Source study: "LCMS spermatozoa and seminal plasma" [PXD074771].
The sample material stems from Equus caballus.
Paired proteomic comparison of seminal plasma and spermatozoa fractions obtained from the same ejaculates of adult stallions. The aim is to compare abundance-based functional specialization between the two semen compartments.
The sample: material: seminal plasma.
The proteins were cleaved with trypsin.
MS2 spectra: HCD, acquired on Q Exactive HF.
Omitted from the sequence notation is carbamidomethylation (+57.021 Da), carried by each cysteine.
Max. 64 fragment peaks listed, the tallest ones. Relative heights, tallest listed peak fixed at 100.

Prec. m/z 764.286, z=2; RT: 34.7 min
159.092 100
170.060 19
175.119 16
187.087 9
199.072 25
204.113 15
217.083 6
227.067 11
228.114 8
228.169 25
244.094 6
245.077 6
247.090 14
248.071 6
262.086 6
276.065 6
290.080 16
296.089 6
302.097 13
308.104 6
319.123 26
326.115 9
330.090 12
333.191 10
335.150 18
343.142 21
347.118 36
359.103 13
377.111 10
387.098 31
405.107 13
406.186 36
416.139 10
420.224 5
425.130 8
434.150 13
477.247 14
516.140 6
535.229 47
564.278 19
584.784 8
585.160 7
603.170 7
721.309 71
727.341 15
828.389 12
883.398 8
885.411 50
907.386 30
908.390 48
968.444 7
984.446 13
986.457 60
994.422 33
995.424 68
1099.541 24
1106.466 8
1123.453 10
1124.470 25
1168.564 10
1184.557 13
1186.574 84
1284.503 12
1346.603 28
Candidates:
#1 EDCESWWEACR, probability 99%
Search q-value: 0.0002 | Precursor neutral mass: 1526.557 Da
Fragment matches: 159.092 -> Imm-W; 175.119 -> y_1+; 217.083 -> a_2+; 227.067 -> b_2-H2O+; 245.077 -> b_2+; 335.150 -> y_2+; 377.111 -> a_3+; 387.098 -> b_3-H2O+; 405.107 -> b_3+; 406.186 -> y_3+; 516.140 -> b_4-H2O+; 535.229 -> y_4+; 603.170 -> b_5-H2O+; 721.309 -> y_5+; 907.386 -> y_6+; 994.422 -> y_7+; 1123.453 -> y_8+